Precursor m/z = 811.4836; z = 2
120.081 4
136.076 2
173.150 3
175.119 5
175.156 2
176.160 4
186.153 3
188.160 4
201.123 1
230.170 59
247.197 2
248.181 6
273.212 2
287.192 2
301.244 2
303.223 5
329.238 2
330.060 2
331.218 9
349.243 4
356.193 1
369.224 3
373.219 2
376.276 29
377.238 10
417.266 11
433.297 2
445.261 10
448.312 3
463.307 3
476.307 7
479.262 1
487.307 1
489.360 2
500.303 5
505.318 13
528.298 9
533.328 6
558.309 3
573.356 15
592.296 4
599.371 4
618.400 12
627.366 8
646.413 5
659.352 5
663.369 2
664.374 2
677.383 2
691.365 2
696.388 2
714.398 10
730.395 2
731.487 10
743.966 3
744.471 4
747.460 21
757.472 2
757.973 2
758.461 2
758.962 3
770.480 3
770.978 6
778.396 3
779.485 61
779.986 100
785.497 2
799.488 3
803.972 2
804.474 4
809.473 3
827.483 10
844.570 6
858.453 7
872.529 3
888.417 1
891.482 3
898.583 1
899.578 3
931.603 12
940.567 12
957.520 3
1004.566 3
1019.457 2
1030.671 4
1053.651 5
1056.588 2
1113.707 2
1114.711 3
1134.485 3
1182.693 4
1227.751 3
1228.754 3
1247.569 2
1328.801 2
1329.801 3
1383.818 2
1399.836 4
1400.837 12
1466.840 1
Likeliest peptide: (tmt)-TNM(ox)VSLLLEK(tmt)
Certainty: confident, 99%
Modifications: a TMT 6/10/11-plex tag on the N-terminus, oxidation on M3 and a TMT 6/10/11-plex tag on K10
Formula: C66[13C]8H130N14[15N]2O21S
Monoisotopic mass: 1620.9526 Da
Error: +0.0 ppm
Matched intensity: 63%
Precursor neutral mass: 1620.953 Da
Peaks accounted for:
779.986 → parent-64(2+) isotope
779.485 → parent-64(2+)
230.170 → intact tag
376.276 → y1
505.318 → y2
940.567 → b7-64
618.400 → y3
931.603 → y6
417.266 → a2
714.398 → b5-64
731.487 → y4
827.483 → b6-64
445.261 → b2
331.218 → b1
528.298 → b3-64
627.366 → b4-64
844.570 → y5
1053.651 → b8-64
303.223 → a1
1182.693 → b9-64
592.296 → b3
1030.671 → y7
1004.566 → b7
1228.754 → y9-64 isotope
1227.751 → y9-64
778.396 → b5
891.482 → b6
1114.711 → y8-64 isotope
691.365 → b4
1113.707 → y8-64
663.369 → a4
487.307 → y2-18

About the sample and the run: Material from Drosophila melanogaster was analysed. The sample: run type: fraction series; strain: w1118; material: thorax (skeletal muscle), male; mixed conditions: age 1 week and 8 weeks; fraction: 13. Digestion protease: trypsin. MS instrument: Orbitrap Fusion | fragmentation: HCD.